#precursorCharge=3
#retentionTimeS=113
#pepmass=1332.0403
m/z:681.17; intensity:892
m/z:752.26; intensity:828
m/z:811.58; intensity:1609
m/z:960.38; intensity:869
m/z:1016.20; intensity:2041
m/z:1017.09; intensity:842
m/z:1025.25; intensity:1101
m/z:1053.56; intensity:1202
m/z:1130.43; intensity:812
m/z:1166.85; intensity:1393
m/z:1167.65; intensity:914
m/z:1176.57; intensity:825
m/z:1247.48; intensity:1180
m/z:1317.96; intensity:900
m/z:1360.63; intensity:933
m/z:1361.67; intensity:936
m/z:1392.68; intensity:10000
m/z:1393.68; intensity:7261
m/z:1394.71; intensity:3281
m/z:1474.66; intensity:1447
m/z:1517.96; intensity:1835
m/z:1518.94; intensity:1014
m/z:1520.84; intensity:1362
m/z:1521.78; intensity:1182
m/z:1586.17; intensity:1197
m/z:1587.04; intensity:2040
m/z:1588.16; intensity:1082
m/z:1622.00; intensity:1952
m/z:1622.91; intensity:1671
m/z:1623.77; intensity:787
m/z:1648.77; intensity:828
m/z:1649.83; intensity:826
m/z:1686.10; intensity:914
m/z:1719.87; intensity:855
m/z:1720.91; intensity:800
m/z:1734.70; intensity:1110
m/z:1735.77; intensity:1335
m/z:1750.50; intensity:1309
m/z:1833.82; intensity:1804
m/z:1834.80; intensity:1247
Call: [Gln->pyro-Glu]-QEAALGAGAAHSEALNFIVNTILAQKPELSAQLTAIGHR, 0.99
Mods: cyclisation to pyroglutamate on the N-terminus
Elemental formula: C176H285N51O55
Mass error: -2.0 ppm
Intensity explained: 80%
Backbone bonds with an ion: 17 of 38
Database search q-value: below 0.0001
Identified fragments: y10 1053.56, y13 1392.68, y14 1520.84, y15 1648.77, y16 1719.87, y21^2 1130.43, y24^2 1317.96, y28^2 1517.96, y29^2 1586.17, y30^2 1622.00, y32^2 1686.10, b9 752.26, b11 960.38, b13 1176.57, b14 1247.48, b15 1360.63, b16 1474.66, b17^2 811.58, b18 1734.70, b19 1833.82, b21^2 1025.25, b21-H2O^2 1016.20, b8 or b15^2 681.17, y11 or y34^3 1166.85, b15 iso1 1361.67, y13 iso1 1393.68, y14 iso1 1521.78, y15 iso1 1649.83, y16 iso1 1720.91, b18 iso1 1735.77, b19 iso1 1834.80

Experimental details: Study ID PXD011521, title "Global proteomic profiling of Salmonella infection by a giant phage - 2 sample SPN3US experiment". The digest was prepared with trypsin. Instrument used: LTQ Orbitrap Velos. Fragment masses are of low resolution, good to about 0.5 m/z.